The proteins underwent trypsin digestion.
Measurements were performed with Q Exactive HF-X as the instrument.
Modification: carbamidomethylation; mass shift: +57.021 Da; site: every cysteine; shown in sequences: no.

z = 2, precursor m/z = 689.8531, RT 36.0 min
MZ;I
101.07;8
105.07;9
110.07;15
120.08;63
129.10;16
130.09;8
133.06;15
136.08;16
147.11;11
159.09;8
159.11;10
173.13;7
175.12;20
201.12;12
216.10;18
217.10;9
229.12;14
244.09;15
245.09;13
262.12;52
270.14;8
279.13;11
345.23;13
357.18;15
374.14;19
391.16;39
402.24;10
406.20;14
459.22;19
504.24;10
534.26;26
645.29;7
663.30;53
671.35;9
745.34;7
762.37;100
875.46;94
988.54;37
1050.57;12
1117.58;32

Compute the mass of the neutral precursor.
The expression (m/z − 1.00728) × 2 evaluates to 1377.692 Da.

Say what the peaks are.
y1 +R: 175.12
y4 +GSS: 406.20
y5 +Q: 534.26
y6 +E: 663.30
y7 +V: 762.37
y8 +L: 875.46
y9 +L: 988.54
y10 +E: 1117.58
b2 +FN: 262.12
b3 +E: 391.16
b4 +L: 504.24
y6-H2O: 645.29
y7-NH3: 745.34
b2-NH3: 245.09
b3-NH3: 374.14
internal VE-CO: 201.12
internal NE-CO: 216.10
internal VE: 229.12
internal NE: 244.09
internal NEL: 357.18
Q immonium: 101.07
F immonium: 120.08

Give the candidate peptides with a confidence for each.
FNELLVEQGSSR, probability 99%

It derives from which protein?
Trigger factor (tig, P9WG55, Mycobacterium tuberculosis), residues 325 to 336.

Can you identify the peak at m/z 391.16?
mz=391.16; ion=b3; description=the first 3 residues (FNE), charge 1+